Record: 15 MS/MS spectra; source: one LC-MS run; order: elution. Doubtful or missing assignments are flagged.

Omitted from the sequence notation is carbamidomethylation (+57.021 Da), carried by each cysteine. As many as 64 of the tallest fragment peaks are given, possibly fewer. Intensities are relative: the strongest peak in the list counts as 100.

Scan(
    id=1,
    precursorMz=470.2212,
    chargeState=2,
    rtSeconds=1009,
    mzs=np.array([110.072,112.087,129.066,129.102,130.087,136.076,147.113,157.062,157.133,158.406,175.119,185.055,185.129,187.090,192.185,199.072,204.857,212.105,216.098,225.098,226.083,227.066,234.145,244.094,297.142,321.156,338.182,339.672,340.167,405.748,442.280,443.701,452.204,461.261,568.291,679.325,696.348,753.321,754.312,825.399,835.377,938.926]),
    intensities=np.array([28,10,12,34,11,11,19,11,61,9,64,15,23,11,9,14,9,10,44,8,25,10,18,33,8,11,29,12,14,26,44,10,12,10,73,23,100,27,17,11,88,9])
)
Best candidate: NEQVMYR
Conf.: fairly high, 90%
Neutral mass: 938.428 Da
Fragment assignments: 696.35 (y5); 568.29 (y4); 175.12 (y1); 216.10 (a2); 244.09 (b2); 338.18 (y2); 226.08 (b2-H2O); 679.33 (y5-NH3); 340.17 (y5-NH3²⁺); 452.20 (y3-NH3); 825.40 (y6); 136.08 (imm Y); 321.16 (y2-NH3); 227.07 (b2-NH3); 112.09 (imm R-NH3)

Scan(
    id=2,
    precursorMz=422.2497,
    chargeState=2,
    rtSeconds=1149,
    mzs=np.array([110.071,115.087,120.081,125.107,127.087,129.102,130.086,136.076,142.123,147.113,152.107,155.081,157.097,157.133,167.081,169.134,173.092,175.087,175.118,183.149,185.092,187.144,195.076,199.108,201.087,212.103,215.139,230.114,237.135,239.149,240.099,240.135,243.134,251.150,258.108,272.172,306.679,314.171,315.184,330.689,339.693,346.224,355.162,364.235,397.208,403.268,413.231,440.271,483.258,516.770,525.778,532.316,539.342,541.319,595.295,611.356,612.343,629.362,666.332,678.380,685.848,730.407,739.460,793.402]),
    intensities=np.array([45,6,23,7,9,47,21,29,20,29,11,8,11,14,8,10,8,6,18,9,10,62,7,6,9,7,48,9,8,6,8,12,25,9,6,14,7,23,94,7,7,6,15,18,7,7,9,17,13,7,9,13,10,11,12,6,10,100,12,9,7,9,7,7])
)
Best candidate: LTPEQKK
Conf.: fairly high, 85%
Neutral mass: 842.485 Da
Fragment assignments: 629.36 (y5); 315.18 (y5²⁺); 187.14 (a2); 215.14 (b2); 129.10 (y1-H2O); 147.11 (y1); 130.09 (y1-NH3); 355.16 (int(PEQ)); 532.32 (y4); 483.26 (int(PEQK)); 612.34 (y5-NH3); 730.41 (y6); 403.27 (y3); 611.36 (y5-H2O)

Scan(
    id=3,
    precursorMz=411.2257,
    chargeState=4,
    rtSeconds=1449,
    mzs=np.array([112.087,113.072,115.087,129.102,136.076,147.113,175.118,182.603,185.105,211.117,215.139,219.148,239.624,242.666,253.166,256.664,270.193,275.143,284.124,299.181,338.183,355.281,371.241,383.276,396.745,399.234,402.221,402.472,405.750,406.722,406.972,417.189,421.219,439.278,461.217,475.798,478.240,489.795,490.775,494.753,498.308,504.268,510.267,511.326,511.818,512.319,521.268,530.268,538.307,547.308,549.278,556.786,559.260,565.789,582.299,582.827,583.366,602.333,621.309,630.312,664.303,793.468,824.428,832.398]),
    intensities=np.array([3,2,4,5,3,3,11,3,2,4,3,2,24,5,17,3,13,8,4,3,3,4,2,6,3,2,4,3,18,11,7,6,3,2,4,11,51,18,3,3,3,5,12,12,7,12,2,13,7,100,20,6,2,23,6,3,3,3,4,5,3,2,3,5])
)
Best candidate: no peptide assigned
Neutral mass: 1640.874 Da

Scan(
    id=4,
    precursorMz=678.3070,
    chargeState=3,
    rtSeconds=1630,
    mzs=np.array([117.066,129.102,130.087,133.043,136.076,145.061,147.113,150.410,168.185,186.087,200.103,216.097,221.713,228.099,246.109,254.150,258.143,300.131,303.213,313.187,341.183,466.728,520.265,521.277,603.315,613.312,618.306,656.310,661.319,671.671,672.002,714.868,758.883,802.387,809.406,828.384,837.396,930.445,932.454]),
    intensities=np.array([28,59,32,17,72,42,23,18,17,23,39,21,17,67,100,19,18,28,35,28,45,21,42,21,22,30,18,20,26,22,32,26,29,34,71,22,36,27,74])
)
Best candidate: unknown
Neutral mass: 2031.899 Da

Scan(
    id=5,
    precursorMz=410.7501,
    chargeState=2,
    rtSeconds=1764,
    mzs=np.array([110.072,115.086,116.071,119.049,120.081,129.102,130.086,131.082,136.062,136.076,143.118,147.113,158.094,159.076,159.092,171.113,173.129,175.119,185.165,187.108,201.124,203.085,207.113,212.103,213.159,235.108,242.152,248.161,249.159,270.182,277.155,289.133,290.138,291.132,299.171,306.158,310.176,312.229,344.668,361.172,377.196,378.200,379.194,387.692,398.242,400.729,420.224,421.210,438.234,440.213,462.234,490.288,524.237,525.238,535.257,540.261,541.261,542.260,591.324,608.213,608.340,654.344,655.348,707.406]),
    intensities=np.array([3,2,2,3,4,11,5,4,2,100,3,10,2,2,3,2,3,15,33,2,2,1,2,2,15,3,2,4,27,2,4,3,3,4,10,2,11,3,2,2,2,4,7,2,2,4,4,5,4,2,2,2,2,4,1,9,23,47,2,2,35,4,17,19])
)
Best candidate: no peptide assigned
Neutral mass: 819.486 Da

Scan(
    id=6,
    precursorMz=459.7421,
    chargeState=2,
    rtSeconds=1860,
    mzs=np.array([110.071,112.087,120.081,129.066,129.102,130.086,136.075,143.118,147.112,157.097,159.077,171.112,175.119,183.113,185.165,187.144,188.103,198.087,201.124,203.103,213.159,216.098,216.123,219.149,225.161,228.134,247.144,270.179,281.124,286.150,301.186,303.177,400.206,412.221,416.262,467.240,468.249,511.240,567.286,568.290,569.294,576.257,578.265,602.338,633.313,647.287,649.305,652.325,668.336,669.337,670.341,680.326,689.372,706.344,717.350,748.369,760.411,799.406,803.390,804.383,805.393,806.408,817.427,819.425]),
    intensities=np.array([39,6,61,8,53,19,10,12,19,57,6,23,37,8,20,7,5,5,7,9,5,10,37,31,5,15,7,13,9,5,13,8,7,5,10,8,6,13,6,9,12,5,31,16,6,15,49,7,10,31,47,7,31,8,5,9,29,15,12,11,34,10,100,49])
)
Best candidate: none found
Neutral mass: 917.470 Da

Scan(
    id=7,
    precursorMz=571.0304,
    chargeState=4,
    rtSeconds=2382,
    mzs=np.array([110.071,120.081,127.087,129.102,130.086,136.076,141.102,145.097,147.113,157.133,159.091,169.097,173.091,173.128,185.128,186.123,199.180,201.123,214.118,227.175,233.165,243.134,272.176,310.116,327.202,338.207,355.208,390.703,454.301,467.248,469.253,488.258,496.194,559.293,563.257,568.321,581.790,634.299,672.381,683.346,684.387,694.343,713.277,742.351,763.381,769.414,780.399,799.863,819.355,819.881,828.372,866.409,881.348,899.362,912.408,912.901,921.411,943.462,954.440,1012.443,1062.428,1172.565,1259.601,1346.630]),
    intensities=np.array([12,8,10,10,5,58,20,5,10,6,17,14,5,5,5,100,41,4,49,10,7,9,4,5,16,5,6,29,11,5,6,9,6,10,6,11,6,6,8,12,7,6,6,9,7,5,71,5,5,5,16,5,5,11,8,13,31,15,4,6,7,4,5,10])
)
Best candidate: unassigned
Neutral mass: 2280.092 Da

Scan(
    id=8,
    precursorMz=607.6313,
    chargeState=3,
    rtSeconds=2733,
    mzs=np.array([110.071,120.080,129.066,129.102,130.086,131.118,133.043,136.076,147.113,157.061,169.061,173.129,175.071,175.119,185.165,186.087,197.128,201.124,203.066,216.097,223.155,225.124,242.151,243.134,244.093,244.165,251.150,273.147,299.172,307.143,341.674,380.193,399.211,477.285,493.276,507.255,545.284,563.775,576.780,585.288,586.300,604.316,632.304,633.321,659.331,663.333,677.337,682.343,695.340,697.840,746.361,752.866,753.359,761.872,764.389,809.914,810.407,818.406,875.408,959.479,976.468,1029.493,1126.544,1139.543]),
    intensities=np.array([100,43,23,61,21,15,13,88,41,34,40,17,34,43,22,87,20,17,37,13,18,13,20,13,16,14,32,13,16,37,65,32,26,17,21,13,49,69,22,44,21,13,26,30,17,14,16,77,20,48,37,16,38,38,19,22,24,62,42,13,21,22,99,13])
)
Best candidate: GQLQELSTRWDTVCK
Conf.: fairly high, 90%
Neutral mass: 1819.872 Da
Fragment assignments: 186.09 (b2); 818.41 (y13²⁺); 129.10 (y1-H2O); 697.84 (y11²⁺); 147.11 (y1); 169.06 (b2-NH3); 761.87 (y12²⁺); 753.36 (y12-NH3²⁺); 307.14 (y2); 633.32 (y10²⁺); 576.78 (y9²⁺); 809.91 (y13-NH3²⁺); 130.09 (y1-NH3); 299.17 (b3); 752.87 (y12-H2O²⁺); 507.26 (y4); 133.04 (imm C(cam))

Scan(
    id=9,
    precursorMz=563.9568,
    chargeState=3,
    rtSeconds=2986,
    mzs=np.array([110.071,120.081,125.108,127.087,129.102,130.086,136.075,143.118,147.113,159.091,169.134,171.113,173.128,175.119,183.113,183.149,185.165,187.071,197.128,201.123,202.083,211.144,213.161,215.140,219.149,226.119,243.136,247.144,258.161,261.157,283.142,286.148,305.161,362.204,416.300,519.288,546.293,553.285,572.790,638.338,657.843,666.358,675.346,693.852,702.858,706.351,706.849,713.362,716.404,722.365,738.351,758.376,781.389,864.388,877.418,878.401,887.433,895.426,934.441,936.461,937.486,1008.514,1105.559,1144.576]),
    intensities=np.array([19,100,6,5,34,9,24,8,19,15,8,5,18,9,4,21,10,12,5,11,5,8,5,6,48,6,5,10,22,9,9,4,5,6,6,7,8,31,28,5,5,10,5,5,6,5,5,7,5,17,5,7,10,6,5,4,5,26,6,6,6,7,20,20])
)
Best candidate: no confident match
Neutral mass: 1688.849 Da

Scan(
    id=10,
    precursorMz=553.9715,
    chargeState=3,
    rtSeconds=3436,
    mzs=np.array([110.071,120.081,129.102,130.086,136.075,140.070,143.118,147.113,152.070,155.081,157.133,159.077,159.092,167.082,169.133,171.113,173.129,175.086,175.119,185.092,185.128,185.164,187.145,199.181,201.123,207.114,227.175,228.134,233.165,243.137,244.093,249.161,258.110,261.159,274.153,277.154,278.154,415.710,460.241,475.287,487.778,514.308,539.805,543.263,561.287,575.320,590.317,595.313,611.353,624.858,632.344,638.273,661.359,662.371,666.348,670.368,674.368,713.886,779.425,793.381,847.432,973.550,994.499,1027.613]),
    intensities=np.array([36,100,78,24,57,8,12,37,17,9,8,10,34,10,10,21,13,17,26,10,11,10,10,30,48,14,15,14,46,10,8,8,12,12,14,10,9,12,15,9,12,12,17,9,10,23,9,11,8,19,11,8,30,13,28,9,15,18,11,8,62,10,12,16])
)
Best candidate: unassigned
Neutral mass: 1658.893 Da

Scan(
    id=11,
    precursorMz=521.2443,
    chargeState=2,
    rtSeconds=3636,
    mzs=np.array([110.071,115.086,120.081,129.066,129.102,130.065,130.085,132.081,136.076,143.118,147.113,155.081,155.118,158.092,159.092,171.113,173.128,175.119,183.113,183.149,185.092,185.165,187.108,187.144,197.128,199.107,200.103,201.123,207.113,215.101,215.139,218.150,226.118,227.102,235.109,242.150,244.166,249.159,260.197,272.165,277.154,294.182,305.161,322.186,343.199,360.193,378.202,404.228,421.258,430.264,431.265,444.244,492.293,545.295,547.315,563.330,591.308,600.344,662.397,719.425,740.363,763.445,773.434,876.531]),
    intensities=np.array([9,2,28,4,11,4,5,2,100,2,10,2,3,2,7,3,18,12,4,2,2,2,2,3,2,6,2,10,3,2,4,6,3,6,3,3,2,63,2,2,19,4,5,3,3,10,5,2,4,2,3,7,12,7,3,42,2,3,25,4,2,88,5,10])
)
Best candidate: no peptide assigned
Neutral mass: 1040.474 Da
Several fragments fit a peptide of similar m/z: YLTVAAVFR/2 at m/z 520.30, with 175.12 (y1); 277.15 (b2); 322.19 (y2); 378.20 (b3); 421.26 (y3); 492.29 (y4); 563.33 (y5); 662.40 (y6); 763.45 (y7); 876.53 (y8)

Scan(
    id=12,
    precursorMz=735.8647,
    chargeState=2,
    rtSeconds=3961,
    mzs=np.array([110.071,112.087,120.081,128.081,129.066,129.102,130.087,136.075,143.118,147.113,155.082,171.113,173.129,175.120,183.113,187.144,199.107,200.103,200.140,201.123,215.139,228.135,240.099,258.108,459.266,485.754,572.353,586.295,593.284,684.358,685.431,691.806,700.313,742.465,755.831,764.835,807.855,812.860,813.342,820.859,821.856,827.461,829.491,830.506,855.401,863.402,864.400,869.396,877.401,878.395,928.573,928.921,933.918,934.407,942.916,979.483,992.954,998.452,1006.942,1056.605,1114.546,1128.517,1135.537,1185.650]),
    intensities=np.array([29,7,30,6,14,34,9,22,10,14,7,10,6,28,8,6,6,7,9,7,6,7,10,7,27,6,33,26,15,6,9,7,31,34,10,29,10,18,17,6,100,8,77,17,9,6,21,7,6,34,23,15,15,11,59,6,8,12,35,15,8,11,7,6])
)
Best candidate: no reliable match
Neutral mass: 1469.715 Da

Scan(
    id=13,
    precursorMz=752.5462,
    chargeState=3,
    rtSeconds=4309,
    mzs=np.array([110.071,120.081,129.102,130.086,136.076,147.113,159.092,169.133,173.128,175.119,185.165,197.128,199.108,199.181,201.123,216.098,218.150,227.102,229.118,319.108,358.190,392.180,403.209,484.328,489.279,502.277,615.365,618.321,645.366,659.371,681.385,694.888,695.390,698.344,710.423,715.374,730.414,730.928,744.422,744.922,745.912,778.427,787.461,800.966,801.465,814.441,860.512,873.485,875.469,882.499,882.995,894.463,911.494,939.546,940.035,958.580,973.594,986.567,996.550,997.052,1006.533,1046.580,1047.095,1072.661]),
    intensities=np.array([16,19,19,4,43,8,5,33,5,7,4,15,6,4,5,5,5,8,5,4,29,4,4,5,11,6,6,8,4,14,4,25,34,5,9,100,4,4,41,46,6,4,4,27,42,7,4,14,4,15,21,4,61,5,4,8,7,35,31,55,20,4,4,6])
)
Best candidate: no peptide assigned
Neutral mass: 2254.617 Da

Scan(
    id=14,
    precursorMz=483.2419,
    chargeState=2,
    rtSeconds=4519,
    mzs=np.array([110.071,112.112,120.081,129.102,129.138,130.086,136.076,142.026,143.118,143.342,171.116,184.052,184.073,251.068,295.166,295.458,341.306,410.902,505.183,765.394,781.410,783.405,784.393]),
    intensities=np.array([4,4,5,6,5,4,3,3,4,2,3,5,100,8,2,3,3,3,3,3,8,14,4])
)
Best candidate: unidentified
Neutral mass: 964.469 Da

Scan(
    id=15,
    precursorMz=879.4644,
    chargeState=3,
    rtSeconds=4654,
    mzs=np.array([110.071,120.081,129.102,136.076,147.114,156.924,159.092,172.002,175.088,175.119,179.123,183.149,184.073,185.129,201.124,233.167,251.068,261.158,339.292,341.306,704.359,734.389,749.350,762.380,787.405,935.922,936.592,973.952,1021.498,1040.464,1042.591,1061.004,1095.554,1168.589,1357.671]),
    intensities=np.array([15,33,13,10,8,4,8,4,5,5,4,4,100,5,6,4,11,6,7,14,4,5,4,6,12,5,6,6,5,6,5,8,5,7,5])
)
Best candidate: no reliable match
Neutral mass: 2635.371 Da

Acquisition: Species in the dataset: Homo sapiens and Mus musculus. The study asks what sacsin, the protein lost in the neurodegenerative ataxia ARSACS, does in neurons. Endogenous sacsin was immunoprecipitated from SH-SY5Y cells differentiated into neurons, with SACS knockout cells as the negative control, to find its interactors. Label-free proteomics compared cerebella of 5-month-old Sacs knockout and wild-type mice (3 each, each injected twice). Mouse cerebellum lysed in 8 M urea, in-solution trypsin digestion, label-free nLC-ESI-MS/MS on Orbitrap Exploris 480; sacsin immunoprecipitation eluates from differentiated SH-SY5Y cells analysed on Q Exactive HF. The peptides result from digestion with trypsin. The experiment used HCD for fragmentation.